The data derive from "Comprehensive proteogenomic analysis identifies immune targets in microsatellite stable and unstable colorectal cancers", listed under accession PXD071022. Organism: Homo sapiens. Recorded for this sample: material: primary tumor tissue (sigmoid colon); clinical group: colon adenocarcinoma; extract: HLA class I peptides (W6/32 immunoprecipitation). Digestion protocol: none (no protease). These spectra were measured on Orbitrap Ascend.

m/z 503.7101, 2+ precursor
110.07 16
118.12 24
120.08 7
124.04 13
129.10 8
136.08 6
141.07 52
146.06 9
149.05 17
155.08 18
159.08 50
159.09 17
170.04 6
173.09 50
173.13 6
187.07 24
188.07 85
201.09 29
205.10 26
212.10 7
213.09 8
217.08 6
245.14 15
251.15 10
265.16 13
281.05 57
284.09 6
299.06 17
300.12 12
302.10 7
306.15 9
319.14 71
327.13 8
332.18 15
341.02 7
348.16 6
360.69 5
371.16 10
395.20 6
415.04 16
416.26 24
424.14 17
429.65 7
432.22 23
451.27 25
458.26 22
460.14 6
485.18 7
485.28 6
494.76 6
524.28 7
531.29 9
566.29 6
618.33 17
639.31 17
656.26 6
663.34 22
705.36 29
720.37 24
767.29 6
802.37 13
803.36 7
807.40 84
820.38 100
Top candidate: AENPDSSTW, probability 90%
Modifications: none | Monoisotopic mass: 1005.4040 Da | Precursor error: +1.7 ppm | Share of listed intensity explained: 10% | Cleavages seen: 3 of 8 | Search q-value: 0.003 | Precursor neutral mass: 1005.406 Da
Marked peaks:
159.09: imm W
173.09: a2
201.09: b2
205.10: y1
306.15: y2
Looks chimeric with: GEDSSVIHY, charge 2, m/z 503.73; its peaks: b2 187.07, b3 302.10, y2 319.14, y3 432.22, y4 531.29, y5 618.33, y6 705.36, y7 820.38